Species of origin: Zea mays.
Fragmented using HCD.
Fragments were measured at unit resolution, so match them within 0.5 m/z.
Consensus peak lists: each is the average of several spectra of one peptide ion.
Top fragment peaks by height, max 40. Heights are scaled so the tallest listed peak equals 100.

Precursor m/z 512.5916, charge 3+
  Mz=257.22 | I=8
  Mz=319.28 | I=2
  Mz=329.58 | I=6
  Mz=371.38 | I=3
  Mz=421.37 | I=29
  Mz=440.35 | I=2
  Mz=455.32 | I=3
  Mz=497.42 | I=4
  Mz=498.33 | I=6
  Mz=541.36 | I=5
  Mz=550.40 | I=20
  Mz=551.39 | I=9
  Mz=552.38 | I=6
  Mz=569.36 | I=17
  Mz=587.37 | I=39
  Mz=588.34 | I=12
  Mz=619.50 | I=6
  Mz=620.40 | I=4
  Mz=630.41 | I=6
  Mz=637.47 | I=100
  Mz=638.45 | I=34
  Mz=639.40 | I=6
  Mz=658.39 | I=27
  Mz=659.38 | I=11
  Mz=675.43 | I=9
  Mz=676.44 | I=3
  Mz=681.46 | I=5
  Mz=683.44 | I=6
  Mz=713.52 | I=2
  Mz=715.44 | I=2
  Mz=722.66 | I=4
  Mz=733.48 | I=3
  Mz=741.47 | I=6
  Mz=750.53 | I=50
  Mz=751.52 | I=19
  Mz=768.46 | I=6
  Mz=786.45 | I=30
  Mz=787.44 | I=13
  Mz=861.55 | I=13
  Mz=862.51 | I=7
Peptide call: SHGFSAAQISEFVR (confidence 99%)
Mods: none
Chemical formula: C68H102N20O21
Monoisotopic mass: 1534.7528 Da
Cleavages seen: 7 of 13
Residues whose order the peaks leave open: S1-A6, F12-V13
Identified fragments:
mz,ion
257.22,y2-NH3
319.28,y5^2
421.37,y3
498.33,b5-H2O
550.40,y4
551.39,y4 iso1
569.36,b6-H2O
587.37,b6
588.34,b6 iso1
637.47,y5
638.45,y5 iso1
658.39,b7
659.38,b7 iso1
681.46,b13^2
733.48,y6-NH3
750.53,y6
751.52,y6 iso1
768.46,b8-H2O
786.45,b8
787.44,b8 iso1
861.55,y7-NH3
862.51,y7-NH3 iso1